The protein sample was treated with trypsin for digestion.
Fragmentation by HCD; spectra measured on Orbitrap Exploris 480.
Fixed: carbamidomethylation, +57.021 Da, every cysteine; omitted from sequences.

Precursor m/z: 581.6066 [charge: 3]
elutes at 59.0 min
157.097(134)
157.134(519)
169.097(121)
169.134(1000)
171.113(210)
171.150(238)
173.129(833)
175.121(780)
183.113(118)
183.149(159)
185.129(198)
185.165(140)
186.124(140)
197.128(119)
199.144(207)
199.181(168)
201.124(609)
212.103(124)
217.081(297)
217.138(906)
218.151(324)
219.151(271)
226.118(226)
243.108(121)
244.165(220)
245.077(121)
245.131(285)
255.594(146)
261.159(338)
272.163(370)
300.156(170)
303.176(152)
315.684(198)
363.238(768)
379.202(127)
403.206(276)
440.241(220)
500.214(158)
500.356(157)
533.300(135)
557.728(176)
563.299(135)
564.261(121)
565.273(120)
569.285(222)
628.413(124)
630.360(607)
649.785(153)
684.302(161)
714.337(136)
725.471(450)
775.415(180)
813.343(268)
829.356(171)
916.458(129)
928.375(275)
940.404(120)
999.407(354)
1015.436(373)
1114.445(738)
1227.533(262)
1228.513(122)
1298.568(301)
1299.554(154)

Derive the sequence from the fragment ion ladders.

Given a precursor m/z of 581.6066 and a charge of 3+, the neutral mass equals 1741.798 Da.

Reading from the C-terminal end, the y series starts at water plus a proton (19.018):
y1 175.121: +156.103 = R
y2 303.176: +128.055 = Q
y3 440.241: +137.065 = H
y4 569.285: +129.044 = E
y5 684.302: +115.017 = D
y6 813.343: +129.041 = E
y7 928.375: +115.032 = D
y8 999.407: +71.032 = A
y9 1114.445: +115.038 = D
y10 1227.533: +113.088 = L/I
y11 1298.568: +71.035 = A
Gap from the last y ion to MH+: 444.24 = residues not identified by this step

Sequence with mass gaps: <gap 444.24>ALDADEDEHQR. Mass does not tell L from I, so L stands for either.

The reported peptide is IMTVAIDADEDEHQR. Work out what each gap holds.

444.24 Da is IMTV, whose residues add up to 444.241.
Its calculated mass is 1741.794 Da, and the precursor gives 1741.798.

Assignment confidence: 0.99
Fragment assignments:
| m/z | ion |
|---|---|
| 217.138 | a2 |
| 175.121 | y1 |
| 1114.445 | y9 |
| 272.163 | int. TVA |
| 999.407 | y8 |
| 1298.568 | y11 |
| 245.131 | b2 |
| 403.206 | int. MTVA |
| 928.375 | y7 |
| 813.343 | y6 |
| 1227.533 | y10 |
| 569.285 | y4 |
| 440.241 | y3 |
| 557.728 | y9 2+ |
| 300.156 | int. AID |
| 684.302 | y5 |
| 500.214 | y8 2+ |
| 649.785 | y11 2+ |
| 303.176 | y2 |